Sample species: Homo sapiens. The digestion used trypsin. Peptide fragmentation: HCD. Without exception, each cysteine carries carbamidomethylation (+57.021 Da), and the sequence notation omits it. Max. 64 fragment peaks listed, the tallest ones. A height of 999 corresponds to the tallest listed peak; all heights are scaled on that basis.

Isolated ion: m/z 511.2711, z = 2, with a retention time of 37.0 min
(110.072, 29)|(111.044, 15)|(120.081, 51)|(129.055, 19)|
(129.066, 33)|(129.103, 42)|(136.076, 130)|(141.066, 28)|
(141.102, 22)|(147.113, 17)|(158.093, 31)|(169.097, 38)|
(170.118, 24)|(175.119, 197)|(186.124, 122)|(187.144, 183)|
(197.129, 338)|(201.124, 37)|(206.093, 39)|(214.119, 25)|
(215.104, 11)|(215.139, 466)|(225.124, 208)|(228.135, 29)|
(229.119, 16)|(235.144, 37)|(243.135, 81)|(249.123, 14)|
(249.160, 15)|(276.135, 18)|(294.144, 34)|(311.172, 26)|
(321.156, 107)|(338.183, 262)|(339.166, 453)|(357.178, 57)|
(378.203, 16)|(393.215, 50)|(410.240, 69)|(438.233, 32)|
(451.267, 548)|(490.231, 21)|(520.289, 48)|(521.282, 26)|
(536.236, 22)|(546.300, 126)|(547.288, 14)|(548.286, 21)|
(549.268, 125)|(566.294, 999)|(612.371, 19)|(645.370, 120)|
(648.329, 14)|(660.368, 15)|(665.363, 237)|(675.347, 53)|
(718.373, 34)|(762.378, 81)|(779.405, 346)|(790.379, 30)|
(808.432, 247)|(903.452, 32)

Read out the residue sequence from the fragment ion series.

From precursor m/z 511.2711 and charge 2+, the neutral mass comes to 1020.528 Da.

The y ions, taken from the C-terminus, build up from water plus a proton (19.018):
y1 175.119: +156.101 = R
y2 338.183: +163.064 = Y
y3 451.267: +113.084 = L/I
y4 566.294: +115.027 = possibly D
y5 665.363: +99.069 = V
y6 779.405: +114.042 = N
Delta (MH+ - last y): 242.13 = a gap that may be E + L/I, or K + N (this step gives no order)

The b-ion series, read from the N-terminus, with a start of 1.007 (one proton):
b2 243.135: +242.128 = a gap that may be E + L/I, or K + N (this step gives no order)
b3 357.178: +114.043 = N

The steps fix <gap 242.128>NV<gap 115.027>LYR, where a mass stands for residues that they leave open. L stands for leucine or isoleucine, which have the same mass.

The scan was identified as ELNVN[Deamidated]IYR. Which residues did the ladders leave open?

242.128: EL, 242.127 by calculation
115.027: N[Deamidated], 115.027 by calculation
Its calculated mass is 1020.524 Da, and the precursor gives 1020.528.

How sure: very high
Interpreted peaks: 175.119 [y1] | 338.183 [y2] | 451.267 [y3] | 566.294 [y4] | 665.363 [y5] | 779.405 [y6] | 243.135 [b2] | 357.178 [b3] | 158.093 [y1-NH3] | 321.156 [y2-NH3] | 548.286 [y4-H2O] | 549.268 [y4-NH3] | 762.378 [y6-NH3] | 225.124 [b2-H2O] | 339.166 [b3-H2O] | 438.233 [b4-H2O] | 215.139 [a2] | 186.124 [NV-CO internal] | 201.124 [N[Deamidated]I-CO internal] | 214.119 [NV internal] | 215.104 [VN[Deamidated] internal] | 228.135 [LN internal] | 229.119 [N[Deamidated]I internal] | 136.076 [imm. Y]